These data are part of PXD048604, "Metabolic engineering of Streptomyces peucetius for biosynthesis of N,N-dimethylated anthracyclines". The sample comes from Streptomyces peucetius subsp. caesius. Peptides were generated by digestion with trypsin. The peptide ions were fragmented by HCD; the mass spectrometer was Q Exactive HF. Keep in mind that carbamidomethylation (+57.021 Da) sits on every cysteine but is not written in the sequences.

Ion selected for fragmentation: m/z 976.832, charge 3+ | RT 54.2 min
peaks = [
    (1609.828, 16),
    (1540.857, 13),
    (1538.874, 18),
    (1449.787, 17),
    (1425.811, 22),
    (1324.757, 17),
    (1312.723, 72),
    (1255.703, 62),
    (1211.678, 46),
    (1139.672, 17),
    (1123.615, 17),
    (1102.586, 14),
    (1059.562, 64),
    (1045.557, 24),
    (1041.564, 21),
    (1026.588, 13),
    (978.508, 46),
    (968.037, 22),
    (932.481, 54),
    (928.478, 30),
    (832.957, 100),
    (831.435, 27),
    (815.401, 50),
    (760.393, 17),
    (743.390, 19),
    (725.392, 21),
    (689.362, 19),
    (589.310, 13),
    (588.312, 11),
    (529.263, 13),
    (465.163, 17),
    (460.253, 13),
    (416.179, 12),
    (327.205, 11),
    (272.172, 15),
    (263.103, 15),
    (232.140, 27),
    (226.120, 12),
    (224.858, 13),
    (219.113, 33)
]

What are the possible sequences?
AFFDSDKPVAQICHGPLLTAATGGLEGR (99%)

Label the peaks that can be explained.
b2 219.113, y2 232.140, internal FD 263.103, internal FDSD 465.163, y6 588.312, y7 689.362, y15(2+) 725.392, y8 760.393, y9 831.435, y10 932.481, y11 1045.557, y21(2+) 1059.562, y22(2+) 1123.615, y13 1255.703, y14 1312.723, y15 1449.787, y16 1609.828
Looks chimeric with: KGDDITIGLLLPENQTAR, 2+, precursor 977.54. Ions: b4 416.179, b5 529.263, y5 589.310, b7 743.390, y7 815.401, b10 1026.588, y9 1041.564, b11 1139.672, y11 1211.678, y12 1324.757, y13 1425.811